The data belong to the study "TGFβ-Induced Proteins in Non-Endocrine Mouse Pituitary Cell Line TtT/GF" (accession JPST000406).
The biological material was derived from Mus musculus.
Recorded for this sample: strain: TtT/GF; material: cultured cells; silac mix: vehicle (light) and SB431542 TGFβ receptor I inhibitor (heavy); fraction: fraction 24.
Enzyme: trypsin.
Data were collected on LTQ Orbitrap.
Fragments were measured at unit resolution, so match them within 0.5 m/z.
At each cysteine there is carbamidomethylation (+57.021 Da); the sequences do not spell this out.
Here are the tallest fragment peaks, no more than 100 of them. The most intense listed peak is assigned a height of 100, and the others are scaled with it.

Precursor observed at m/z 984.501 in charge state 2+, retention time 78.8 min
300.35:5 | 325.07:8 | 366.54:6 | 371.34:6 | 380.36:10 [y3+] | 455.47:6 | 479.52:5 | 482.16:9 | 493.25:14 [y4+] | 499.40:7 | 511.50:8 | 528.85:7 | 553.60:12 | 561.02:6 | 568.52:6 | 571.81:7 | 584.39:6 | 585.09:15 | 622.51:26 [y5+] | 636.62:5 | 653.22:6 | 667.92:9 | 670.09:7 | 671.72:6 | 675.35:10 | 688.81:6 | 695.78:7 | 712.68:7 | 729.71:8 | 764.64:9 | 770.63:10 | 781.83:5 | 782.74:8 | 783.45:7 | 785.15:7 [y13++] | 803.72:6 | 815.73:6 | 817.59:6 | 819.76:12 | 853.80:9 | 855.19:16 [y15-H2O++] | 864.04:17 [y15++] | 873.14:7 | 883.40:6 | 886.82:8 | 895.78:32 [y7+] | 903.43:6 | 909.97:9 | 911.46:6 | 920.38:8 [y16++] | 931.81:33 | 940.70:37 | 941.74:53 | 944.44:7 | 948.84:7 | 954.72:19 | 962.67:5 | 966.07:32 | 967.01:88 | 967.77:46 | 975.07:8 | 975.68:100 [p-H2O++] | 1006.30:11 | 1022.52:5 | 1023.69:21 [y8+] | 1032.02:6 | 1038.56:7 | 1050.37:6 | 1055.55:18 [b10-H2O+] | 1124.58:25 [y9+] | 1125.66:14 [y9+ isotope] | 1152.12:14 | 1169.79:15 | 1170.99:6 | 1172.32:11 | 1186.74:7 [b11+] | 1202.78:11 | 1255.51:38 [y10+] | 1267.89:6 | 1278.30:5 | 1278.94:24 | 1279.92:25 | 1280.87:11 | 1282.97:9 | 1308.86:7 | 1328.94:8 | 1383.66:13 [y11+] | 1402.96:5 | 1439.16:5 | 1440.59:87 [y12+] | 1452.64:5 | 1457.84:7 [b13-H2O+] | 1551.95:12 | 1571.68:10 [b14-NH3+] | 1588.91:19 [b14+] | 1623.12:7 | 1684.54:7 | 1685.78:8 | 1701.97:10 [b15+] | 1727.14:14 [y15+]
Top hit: QLSAQGQMTQLCELINK(+6.02)
Match probability: 0.99
Molecular formula: C75[13C]6H140N24O28S2; Intensity explained: 37%; Bonds covered: 14 of 16; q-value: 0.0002; Measured neutral mass: 1966.987 Da